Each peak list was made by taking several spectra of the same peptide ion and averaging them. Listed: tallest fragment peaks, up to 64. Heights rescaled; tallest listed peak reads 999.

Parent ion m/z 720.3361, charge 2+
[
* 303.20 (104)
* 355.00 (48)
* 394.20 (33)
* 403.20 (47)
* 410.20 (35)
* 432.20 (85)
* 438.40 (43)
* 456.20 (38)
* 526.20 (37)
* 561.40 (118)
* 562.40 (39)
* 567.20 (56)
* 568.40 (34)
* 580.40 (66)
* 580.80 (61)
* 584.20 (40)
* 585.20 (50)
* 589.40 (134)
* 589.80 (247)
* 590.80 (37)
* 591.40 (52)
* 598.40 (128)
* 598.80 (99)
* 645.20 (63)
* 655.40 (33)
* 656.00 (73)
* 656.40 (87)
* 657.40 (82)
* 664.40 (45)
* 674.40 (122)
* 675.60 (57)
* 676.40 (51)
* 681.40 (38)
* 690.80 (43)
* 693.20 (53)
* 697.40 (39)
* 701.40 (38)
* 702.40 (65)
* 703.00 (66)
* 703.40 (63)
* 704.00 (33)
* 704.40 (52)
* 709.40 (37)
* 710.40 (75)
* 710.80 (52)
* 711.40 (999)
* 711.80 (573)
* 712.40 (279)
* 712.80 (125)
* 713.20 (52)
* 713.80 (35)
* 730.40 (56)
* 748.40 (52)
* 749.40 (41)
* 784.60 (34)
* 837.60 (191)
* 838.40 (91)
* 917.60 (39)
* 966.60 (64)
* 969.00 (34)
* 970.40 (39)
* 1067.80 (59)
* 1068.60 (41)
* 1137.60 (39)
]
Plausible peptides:
#1 EDQTEYIEEKR, 99%
Cleavages seen: 7 of 10 | Taxon: Danio rerio
Peak annotations:
- y_2, 303.20
- y_3, 432.20
- y_4, 561.40
- y_5, 674.40
- y_6, 837.60
- y_7, 966.60
- y_9++, 598.40
- b_9, 1137.60
- y_9-H2O++, 589.40
- b_4-H2O, 456.20
- b_5-H2O, 585.20
- b_6-H2O, 748.40
- precursor-H2O++, 711.40
- y_4 isotope, 562.40
- y_5 isotope, 675.60
- y_6 isotope, 838.40

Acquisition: The sample derives from Danio rerio. The method of fragmentation was CID. The fragment scans are low resolution (about ±0.5 m/z).